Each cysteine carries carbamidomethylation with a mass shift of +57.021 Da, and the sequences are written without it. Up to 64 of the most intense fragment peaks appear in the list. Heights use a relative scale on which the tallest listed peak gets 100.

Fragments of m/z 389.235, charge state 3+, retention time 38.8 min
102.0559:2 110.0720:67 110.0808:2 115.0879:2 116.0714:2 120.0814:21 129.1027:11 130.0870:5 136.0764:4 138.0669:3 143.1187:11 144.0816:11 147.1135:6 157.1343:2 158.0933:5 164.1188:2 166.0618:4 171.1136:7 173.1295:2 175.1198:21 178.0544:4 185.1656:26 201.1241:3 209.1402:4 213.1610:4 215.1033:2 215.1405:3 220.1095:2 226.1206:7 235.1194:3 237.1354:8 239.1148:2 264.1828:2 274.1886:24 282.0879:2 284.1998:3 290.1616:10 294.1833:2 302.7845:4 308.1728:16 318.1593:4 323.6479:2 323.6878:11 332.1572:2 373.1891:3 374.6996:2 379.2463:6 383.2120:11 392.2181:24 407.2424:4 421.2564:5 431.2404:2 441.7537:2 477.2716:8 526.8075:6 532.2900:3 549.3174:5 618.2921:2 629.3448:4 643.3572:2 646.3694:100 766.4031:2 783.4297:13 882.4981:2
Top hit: IVAVHPQFVR (0.99)
Modified residues: none; Chemical formula: C55H88N16O12; Monoisotopic mass: 1164.6768 Da; Share of listed intensity explained: 77%; Cleavages seen: 9 of 9; Neutral mass: 1164.683 Da
Annotated peaks: 110.07: Imm-H; 120.08: Imm-F; 143.12: internal-VA-CO; 158.09: y1-NH3; 171.11: internal-VA; 175.12: y1; 185.17: a2; 209.14: internal-VH-CO; 213.16: b2; 226.12: internal-PQ; 235.12: internal-HP; 237.14: internal-VH; 274.19: y2; 284.20: b3; 308.17: internal-AVH; 323.69: y5++; 373.19: internal-PQF; 392.22: y6++; 407.24: internal-VAVH; 421.26: y3; 441.75: y7++; 477.27: y8++; 526.81: y9++; 532.29: y4-NH3; 549.32: y4; 629.34: y5-NH3; 646.37: y5; 766.40: y6-NH3; 783.43: y6; 882.50: y7

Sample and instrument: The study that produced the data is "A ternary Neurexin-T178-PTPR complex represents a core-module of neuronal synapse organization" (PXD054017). Species in the dataset: Mus musculus and Rattus norvegicus. The proteins were cleaved with trypsin. Peptides were fragmented with HCD.